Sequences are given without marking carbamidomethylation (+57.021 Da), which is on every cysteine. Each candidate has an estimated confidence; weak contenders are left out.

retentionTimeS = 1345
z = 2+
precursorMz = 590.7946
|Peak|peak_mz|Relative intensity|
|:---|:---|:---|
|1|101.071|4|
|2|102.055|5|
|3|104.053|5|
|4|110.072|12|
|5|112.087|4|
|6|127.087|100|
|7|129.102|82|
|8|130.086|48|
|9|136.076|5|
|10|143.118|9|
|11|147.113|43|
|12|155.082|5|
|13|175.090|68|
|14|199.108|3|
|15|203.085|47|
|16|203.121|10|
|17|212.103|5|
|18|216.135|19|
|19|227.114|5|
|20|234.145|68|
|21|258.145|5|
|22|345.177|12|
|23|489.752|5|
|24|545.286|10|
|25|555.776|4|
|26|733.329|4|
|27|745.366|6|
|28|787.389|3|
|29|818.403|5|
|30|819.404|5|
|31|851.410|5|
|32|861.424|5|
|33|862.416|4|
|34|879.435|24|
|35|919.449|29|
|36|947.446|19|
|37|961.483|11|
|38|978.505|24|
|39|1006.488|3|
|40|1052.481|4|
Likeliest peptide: AMVSRLCESK
Assignment confidence: high, 99%
Calculated monoisotopic mass: 1179.5740 Da
Cleavages seen: 6 of 9
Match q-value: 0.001
Protein's organism: Mus musculus
Fragment assignments:
y1-H2O 129.102
y2 234.145
a2 175.090
y1-NH3 130.086
b2 203.085
y1 147.113
a8 919.449
y8 978.505
y7 879.435
y2-H2O 216.135
b8 947.446
y3-H2O 345.177
y8-NH3 961.483
b5 545.286
imm. E 102.055
imm. M 104.053
b7 818.403
y8 2+ 489.752
y7-H2O 861.424
y7-NH3 862.416
imm. R-NH3 112.087

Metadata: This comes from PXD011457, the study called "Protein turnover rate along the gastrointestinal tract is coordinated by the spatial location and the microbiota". Derived from Mus musculus. Sample details: fraction: SAX fraction pH 11. Enzyme used for proteolysis: trypsin. Frag. method: HCD.